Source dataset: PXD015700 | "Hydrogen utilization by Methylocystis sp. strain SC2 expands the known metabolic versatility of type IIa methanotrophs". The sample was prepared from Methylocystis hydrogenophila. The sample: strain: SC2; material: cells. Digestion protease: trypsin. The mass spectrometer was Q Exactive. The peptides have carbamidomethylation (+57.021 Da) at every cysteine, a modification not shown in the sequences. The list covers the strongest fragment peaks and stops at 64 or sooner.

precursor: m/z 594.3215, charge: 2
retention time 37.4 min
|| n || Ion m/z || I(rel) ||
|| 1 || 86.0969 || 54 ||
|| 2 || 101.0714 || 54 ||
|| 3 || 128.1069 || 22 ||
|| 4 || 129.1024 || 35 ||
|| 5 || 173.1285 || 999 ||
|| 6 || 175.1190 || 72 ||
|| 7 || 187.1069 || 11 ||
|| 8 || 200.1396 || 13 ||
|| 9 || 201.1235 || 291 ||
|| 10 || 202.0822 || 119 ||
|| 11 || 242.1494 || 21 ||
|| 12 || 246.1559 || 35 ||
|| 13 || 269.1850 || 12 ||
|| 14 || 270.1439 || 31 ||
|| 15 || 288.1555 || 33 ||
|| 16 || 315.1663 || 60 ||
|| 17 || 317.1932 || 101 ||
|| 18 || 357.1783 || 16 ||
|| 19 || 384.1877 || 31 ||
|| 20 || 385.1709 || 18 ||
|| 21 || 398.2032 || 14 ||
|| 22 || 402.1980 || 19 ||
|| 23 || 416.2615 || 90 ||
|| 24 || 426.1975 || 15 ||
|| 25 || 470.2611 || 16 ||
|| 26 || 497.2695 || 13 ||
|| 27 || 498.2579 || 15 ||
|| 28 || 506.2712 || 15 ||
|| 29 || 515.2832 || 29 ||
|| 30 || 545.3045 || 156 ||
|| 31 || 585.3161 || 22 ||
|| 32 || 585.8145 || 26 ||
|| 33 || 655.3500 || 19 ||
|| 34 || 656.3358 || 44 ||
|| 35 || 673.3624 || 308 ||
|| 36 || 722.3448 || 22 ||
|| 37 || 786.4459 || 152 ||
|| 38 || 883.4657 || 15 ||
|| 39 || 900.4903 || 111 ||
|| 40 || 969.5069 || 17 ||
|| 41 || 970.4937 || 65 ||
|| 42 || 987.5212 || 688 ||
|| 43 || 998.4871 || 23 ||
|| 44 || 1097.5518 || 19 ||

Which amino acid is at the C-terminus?
Arginine, symbol R.

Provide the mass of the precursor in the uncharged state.
1186.628 Da, i.e. (m/z − 1.00728) × 2.

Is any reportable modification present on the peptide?
No reportable modification.

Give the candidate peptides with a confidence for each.
- TVSNLQEVAAR [0.99]

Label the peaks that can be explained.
{"imm(L/I)": 86.0969, "imm(Q)": 101.0714, "a(2)": 173.1285, "y(1)": 175.1190, "int(VS)": 187.1069, "b(2)": 201.1235, "int(SN)": 202.0822, "int(LQ)": 242.1494, "y(2)": 246.1559, "b(3)-H2O": 270.1439, "b(3)": 288.1555, "int(SNL)": 315.1663, "y(3)": 317.1932, "int(QEV)": 357.1783, "b(4)-H2O": 384.1877, "b(4)-NH3": 385.1709, "b(4)": 402.1980, "y(4)": 416.2615, "int(LQEV)": 470.2611, "b(5)-H2O": 497.2695, "b(5)-NH3": 498.2579, "b(5)": 515.2832, "y(5)": 545.3045, "precursor-H2O(2+)": 585.3161, "precursor-NH3(2+)": 585.8145, "y(6)-H2O": 655.3500, "y(6)-NH3": 656.3358, "y(6)": 673.3624, "y(7)": 786.4459, "y(8)-NH3": 883.4657, "y(8)": 900.4903, "y(9)-H2O": 969.5069, "y(9)-NH3": 970.4937, "y(9)": 987.5212}

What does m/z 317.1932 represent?
Peak m/z 317.1932 -> y(3): the last 3 residues (AAR), charge 1+.